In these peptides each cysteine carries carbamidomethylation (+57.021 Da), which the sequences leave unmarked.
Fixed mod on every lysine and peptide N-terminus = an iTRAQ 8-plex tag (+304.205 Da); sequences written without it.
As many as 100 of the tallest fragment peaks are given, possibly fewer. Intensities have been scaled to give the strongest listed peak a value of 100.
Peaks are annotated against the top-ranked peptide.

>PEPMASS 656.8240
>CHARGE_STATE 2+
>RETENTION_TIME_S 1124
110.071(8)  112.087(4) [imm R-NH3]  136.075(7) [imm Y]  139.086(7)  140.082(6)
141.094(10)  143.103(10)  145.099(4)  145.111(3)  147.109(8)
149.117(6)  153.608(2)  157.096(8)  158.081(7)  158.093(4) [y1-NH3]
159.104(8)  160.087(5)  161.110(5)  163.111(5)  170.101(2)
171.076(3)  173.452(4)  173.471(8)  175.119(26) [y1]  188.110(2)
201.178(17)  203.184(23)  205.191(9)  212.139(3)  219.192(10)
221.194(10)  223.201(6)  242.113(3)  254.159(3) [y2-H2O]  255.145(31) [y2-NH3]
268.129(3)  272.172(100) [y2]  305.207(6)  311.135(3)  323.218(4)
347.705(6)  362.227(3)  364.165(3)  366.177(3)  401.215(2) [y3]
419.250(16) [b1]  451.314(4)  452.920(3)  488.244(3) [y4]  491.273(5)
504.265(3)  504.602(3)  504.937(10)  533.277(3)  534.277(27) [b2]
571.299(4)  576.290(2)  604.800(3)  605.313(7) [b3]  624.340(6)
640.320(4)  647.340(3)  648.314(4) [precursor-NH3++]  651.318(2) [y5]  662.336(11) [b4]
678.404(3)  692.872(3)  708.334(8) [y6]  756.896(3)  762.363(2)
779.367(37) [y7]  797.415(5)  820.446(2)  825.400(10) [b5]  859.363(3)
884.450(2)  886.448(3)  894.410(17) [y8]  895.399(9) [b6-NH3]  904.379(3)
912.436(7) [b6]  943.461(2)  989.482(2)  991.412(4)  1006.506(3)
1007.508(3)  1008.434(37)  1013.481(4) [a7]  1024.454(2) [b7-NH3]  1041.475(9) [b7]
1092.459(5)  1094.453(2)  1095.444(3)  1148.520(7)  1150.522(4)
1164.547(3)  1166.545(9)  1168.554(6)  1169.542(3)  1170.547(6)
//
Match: NDAGYSEPR
Conf.: secure, 99%
Mods: only the fixed ones; Formula: C48[13C]7H85N16[15N]O20; Error: -2.1 ppm; Explained intensity: 46%; Bonds covered: 8 of 8; Measured neutral mass: 1311.633 Da; Order taken from the database: none

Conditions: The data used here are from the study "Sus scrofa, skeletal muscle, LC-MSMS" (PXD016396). Sample species: Sus scrofa domesticus. Sample details: run type: fraction series; strain: Duroc x Landrace x Large White crossbred; material: longissimus dorsi skeletal muscle; multiplexed diets: control (1.31% lysine), lysine deficiency (0.83% lysine), lysine rescue, pooled reference; fraction: 8. The digesting enzyme was trypsin. Peptides were fragmented with HCD and the spectra were recorded on Orbitrap Fusion.